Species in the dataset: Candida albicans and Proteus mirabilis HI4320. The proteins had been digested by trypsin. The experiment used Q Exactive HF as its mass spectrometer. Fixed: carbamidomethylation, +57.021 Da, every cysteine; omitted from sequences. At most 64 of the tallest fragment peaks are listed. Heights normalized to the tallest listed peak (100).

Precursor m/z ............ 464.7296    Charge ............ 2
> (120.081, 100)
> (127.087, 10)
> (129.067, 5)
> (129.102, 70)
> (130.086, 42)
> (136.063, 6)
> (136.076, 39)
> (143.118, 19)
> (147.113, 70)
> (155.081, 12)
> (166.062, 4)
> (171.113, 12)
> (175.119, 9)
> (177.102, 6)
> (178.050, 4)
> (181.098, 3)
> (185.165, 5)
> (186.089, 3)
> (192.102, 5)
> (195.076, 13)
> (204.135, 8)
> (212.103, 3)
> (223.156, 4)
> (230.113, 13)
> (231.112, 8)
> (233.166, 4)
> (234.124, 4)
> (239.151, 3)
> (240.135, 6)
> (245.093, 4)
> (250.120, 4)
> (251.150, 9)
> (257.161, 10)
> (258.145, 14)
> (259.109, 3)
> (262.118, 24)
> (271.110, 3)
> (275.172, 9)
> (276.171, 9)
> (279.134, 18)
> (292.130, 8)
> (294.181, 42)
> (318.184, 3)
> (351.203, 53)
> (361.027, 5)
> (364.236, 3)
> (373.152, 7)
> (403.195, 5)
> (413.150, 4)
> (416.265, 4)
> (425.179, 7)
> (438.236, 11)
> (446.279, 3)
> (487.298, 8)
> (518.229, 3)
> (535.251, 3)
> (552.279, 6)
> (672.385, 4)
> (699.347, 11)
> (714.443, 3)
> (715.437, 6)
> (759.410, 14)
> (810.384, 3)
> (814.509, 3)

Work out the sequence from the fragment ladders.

Converting the precursor at m/z 464.7296 (2+) to neutral mass gives 927.445 Da.

The y-ion series, read from the C-terminus, with a start of 19.018 (water plus a proton):
y1 147.113: +128.095 = K
y2 275.172: +128.059 = Q
y3 438.236: +163.064 = Y
y4 552.279: +114.043 = N
y5 699.347: +147.068 = F
Gap from the last y ion to MH+: 229.10 = a gap consistent with Q + T

What the steps support is [229.10 Da]FNYQK; they leave the rest open.

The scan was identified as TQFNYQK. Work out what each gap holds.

229.10 Da is TQ, whose residues add up to 229.106.
Peptide mass: 927.445 Da (calculated).

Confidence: 98%
Fragment assignments: {"147.11": "y1", "275.17": "y2", "438.24": "y3", "552.28": "y4", "699.35": "y5", "230.11": "b2", "129.10": "y1-H2O", "130.09": "y1-NH3", "257.16": "y2-H2O", "258.15": "y2-NH3", "535.25": "y4-NH3", "810.38": "y6-NH3", "212.10": "b2-H2O", "425.18": "FNY internal", "120.08": "imm(F)", "136.08": "imm(Y)"}